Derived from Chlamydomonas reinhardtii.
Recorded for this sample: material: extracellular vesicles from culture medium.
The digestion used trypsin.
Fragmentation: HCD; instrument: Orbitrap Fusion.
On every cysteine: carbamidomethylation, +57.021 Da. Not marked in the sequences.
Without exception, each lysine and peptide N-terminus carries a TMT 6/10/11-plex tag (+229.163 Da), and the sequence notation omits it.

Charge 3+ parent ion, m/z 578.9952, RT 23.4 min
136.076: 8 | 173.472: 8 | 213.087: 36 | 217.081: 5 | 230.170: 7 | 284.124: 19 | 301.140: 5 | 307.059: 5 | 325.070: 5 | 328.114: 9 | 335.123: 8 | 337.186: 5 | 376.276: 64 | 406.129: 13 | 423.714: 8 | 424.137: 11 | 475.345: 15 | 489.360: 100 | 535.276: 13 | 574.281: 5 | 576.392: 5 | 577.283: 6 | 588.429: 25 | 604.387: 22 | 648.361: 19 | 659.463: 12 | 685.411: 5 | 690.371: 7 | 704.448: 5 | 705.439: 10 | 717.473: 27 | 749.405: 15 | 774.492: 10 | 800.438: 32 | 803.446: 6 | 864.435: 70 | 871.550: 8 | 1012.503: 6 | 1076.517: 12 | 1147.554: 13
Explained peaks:
- 213.087: internal DP
- 217.081: internal TD
- 230.170: intact tag
- 284.124: internal PDA
- 328.114: internal DPD
- 376.276: y1+
- 489.360: y2+
- 535.276: b3+
- 588.429: y3+
- 648.361: b4+
- 659.463: y4+
- 685.411: b5-CH4SO+
- 749.405: b5+
- 774.492: y5+
- 800.438: b6-CH4SO+
- 864.435: b6+
- 871.550: y6+
- 1076.517: b8+
- 1147.554: b9+
Putative peptide: M[Oxidation]TGLTDPDAVLK (confident, 99%)
PTMs: oxidation on M1
Share of listed intensity explained: 72%
Cleavages seen: 9 of 11
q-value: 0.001
From protein: Pherophorin domain-containing protein (CHLRE_11g468800v5, A0A2K3D874)
Residues: 285-296
Organism: Chlamydomonas reinhardtii
Measured neutral mass: 1733.964 Da
Order not shown by the fragments: M1-G3